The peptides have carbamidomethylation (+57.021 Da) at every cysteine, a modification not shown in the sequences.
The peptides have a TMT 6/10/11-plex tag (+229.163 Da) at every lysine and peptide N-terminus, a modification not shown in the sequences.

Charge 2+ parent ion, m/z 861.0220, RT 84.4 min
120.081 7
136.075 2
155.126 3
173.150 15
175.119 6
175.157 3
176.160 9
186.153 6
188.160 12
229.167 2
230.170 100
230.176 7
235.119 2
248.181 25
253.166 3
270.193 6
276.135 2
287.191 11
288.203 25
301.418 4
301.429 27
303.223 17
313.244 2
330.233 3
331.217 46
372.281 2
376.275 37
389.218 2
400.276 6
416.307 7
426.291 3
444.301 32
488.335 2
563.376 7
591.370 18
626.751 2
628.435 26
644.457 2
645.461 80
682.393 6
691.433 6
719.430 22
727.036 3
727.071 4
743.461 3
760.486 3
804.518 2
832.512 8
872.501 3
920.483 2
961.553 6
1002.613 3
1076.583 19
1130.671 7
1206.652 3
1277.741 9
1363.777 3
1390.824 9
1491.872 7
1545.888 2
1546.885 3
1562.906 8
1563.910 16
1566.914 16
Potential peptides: {"TLFQLEDLRK": 0.99}
Molecular formula: C73[13C]8H135N17[15N]2O21
Theoretical neutral mass: 1720.0289 Da
Share of listed intensity explained: 66%
Backbone bonds with an ion: 8 of 9
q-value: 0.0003
Taxon: Mus musculus
Order not fixed by the main ion series: L8-R9
Peak identities:
mz,ion
120.08,imm. F
230.17,whole tag
270.19,internal LR
276.14,internal FQ
303.22,a1
331.22,b1
376.28,y1
389.22,internal LFQ
416.31,a2
426.29,b2-H2O
444.30,b2
563.38,a3
591.37,b3
628.44,y3-NH3
645.46,y3
691.43,a4
719.43,b4
743.46,y4-NH3
760.49,y4
804.52,a5
832.51,b5
872.50,y5-NH3
961.55,b6
1002.61,y6
1076.58,b7
1130.67,y7
1277.74,y8
1390.82,y9

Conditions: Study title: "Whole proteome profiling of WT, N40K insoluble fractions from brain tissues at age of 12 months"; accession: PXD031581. Sample source (organism): Mus musculus. Recorded for this sample: run type: fraction series; material: hippocampus; time: 12 months of age; extract: RIPA-insoluble fraction (8 M urea, 2% SDS); tmt mix: wild type and N40K transgenic; fraction: 29. The protein sample was treated with trypsin for digestion. Recorded with HCD fragmentation (instrument: Q Exactive HF).